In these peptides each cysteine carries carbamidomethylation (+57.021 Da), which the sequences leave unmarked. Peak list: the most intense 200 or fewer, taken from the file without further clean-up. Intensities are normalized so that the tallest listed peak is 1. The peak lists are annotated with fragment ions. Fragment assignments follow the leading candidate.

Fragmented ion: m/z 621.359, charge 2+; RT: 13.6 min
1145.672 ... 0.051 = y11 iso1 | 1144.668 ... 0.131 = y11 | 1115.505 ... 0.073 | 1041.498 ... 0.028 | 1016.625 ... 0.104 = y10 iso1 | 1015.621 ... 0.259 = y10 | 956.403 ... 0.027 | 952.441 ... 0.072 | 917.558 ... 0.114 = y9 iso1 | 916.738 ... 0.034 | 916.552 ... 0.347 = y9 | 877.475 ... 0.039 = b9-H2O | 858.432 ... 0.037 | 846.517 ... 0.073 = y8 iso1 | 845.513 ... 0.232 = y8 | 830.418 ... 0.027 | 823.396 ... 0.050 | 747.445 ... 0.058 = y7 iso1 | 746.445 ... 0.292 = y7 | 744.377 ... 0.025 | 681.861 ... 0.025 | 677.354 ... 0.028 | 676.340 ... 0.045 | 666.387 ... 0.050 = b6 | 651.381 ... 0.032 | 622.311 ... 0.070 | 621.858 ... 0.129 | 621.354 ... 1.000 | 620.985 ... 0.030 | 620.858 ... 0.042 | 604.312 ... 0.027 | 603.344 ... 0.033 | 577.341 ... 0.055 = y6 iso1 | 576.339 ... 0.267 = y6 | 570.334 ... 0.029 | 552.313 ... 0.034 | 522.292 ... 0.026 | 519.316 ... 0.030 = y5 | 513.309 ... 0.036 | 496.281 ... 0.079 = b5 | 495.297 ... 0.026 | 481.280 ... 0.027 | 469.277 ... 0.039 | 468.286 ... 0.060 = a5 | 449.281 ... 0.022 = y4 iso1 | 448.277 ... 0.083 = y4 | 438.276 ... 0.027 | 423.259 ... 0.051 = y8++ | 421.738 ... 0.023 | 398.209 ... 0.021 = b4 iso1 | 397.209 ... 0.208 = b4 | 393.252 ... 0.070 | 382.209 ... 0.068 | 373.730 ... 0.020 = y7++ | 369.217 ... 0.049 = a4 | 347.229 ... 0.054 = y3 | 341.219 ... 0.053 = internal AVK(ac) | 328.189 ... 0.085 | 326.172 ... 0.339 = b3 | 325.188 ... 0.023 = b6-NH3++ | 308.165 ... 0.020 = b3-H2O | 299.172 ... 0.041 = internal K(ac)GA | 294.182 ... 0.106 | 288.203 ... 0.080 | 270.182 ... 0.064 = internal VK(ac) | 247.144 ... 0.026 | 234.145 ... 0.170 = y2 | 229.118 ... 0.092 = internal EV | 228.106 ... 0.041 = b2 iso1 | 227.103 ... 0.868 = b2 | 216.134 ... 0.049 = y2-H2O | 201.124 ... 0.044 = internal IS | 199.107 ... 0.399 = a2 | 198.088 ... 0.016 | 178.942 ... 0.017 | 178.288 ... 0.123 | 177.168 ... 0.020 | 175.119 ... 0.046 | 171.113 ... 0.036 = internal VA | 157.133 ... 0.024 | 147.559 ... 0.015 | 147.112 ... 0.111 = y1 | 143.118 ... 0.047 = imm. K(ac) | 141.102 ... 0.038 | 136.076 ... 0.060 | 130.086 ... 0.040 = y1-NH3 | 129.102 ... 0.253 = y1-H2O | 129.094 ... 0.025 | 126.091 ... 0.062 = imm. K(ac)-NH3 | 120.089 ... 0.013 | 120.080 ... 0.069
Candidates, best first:
#1 PEVAVK(ac)GATISK (prob. 0.99)
PTMs: acetylation on K6
Elemental formula: C55H96N14O18
Explained intensity: 65%
From protein: Histone H2B type 1-A (H2bc1, P70696)
Residues: 2-13
Organism: Mus musculus
Neutral mass: 1240.703 Da
Residues the ladder does not order: none

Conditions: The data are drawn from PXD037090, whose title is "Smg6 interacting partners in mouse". This sample is of Mus musculus origin. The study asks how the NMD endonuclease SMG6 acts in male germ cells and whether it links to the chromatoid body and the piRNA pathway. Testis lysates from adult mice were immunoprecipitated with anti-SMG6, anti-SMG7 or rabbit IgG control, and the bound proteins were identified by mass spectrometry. Adult mouse testis lysate in nondenaturing buffer; IP with anti-SMG6, anti-SMG7 or rabbit IgG on Dynabeads Protein G; washed; nanoLC (C18, 30 min gradient) Orbitrap MS with HCD data-dependent acquisition. Recorded for this sample: material: chromatoid body from testis; genotype: Smg6 germ-cell conditional knockout (Ngn3-Cre); extract: DDX4 immunoprecipitation (chromatoid body isolation). enzyme=trypsin. Mass spectrometer LTQ Orbitrap Elite, fragmentation HCD.